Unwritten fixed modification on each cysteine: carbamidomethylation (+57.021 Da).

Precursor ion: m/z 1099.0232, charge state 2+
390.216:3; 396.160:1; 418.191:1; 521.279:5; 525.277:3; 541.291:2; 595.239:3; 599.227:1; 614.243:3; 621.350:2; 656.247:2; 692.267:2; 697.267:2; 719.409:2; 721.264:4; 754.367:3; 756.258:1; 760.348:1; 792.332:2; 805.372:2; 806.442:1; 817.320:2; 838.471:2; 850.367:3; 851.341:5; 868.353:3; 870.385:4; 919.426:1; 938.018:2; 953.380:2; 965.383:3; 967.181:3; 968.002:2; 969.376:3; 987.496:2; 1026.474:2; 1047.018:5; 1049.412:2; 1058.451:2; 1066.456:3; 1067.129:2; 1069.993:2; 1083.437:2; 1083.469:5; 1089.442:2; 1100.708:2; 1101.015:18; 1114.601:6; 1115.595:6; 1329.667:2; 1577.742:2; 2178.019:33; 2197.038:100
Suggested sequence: FTM(ox)MNNLNTPPNSVVCLTK
Conf.: favoured
Lower-ranked matches: FTMM(ox)NNLNTPPNSVVCLTK (outside chance)
Too few site-determining ions to place the modification firmly.
Annotation (top candidate):
390.216:3 "?"; 396.160:1 "b3"; 418.191:1 "?"; 521.279:5 "y4"; 525.277:3 "?"; 541.291:2 "?"; 595.239:3 "?"; 599.227:1 "?"; 614.243:3 "?"; 621.350:2 "?"; 656.247:2 "?"; 692.267:2 "?"; 697.267:2 "?"; 719.409:2 "y6"; 721.264:4 "?"; 754.367:3 "?"; 756.258:1 "?"; 760.348:1 "?"; 792.332:2 "?"; 805.372:2 "?"; 806.442:1 "y7"; 817.320:2 "?"; 838.471:2 "?"; 850.367:3 "b7-H2O"; 851.341:5 "b7-NH3"; 868.353:3 "b7"; 870.385:4 "?"; 919.426:1 "?"; 938.018:2 "?"; 953.380:2 "?"; 965.383:3 "b8-NH3"; 967.181:3 "?"; 968.002:2 "?"; 969.376:3 "?"; 987.496:2 "?"; 1026.474:2 "?"; 1047.018:5 "?"; 1049.412:2 "?"; 1058.451:2 "?"; 1066.456:3 "?"; 1067.129:2 "?"; 1069.993:2 "?"; 1083.437:2 "?"; 1083.469:5 "b9"; 1089.442:2 "?"; 1100.708:2 "?"; 1101.015:18 "?"; 1114.601:6 "y10"; 1115.595:6 "y10 13C"; 1329.667:2 "y12"; 1577.742:2 "?"; 2178.019:33 "?"; 2197.038:100 "precursor"

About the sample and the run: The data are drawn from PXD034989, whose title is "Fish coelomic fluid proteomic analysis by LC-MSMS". For digestion, trypsin was used. The mass spectrometer was timsTOF Pro.